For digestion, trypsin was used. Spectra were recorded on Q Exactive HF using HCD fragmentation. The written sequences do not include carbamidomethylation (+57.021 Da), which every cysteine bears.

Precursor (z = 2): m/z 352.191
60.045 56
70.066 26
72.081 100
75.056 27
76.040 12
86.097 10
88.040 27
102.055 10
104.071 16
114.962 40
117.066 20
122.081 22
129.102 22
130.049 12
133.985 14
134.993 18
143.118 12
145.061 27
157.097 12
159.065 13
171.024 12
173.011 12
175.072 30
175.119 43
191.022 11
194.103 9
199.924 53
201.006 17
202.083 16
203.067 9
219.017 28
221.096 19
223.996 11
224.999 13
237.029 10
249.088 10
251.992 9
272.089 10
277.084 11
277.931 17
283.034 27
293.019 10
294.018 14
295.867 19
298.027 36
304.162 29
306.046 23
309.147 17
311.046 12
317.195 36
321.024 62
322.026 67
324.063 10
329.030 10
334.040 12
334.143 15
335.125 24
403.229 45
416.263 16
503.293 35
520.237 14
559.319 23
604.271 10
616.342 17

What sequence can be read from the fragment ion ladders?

Neutral mass 702.367 Da (precursor m/z 352.191, 2+).

For the y series, read from the C-terminus and start from water plus a proton (19.018):
y1 175.119: +156.101 = R
y2 304.162: +129.043 = E
y3 403.229: +99.067 = V
y 559.319: +156.090 = a gap that fits R, or G + V (order open)
y 616.342: +57.023 = G
What is left from the last y ion to MH+: 87.03 = S

b-ion ladder, read starting at the N-terminus, from a single proton (1.007):
b2 145.061: +144.054 = a gap that fits G + S (order open)
b3 202.083: +57.022 = G

Across the two ladders, b 202.083 to the complement of y 403.229: 99.07 = V

Spectrum assigned to SGGVVER (calc. 702.366 Da).

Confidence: near certain
Peak labels:
175.12 → y1
304.16 → y2
403.23 → y3
559.32 → y5
616.34 → y6
145.06 → b2
202.08 → b3
60.05 → a1
117.07 → a2
72.08 → immonium V
102.06 → immonium E